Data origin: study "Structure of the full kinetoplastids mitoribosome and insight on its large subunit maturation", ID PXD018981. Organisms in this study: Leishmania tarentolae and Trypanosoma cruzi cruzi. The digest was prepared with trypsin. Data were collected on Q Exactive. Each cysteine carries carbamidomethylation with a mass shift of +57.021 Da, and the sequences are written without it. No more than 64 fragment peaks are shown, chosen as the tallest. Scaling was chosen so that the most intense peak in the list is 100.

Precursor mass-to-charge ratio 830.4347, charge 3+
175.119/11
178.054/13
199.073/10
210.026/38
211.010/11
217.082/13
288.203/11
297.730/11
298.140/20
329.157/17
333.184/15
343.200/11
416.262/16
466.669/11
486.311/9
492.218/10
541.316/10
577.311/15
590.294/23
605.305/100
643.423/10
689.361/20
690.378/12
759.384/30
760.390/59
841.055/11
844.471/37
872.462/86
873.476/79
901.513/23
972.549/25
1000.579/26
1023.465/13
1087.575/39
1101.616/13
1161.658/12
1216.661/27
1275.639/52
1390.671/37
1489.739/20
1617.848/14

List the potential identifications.
- RGDYIPGIKVDGMDVLAVQEGTR, probability 0.99

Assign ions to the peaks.
175.119 y1 | 329.157 b3 | 333.184 y3 | 343.200 internal KVD | 492.218 b4 | 541.316 b10-H2O^2 | 577.311 a5 | 590.294 y5 | 605.305 b5 | 689.361 y6 | 759.384 b7 | 760.390 y7 | 844.471 a8 | 872.462 b8 | 873.476 y8 | 972.549 y9 | 1087.575 y10 | 1275.639 y12 | 1390.671 y13 | 1489.739 y14 | 1617.848 y15

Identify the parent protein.
pyruvate dehydrogenase (acetyl-transferring) (LtaPh_1813400, A0A640KF87, Leishmania tarentolae), residues 236 to 258.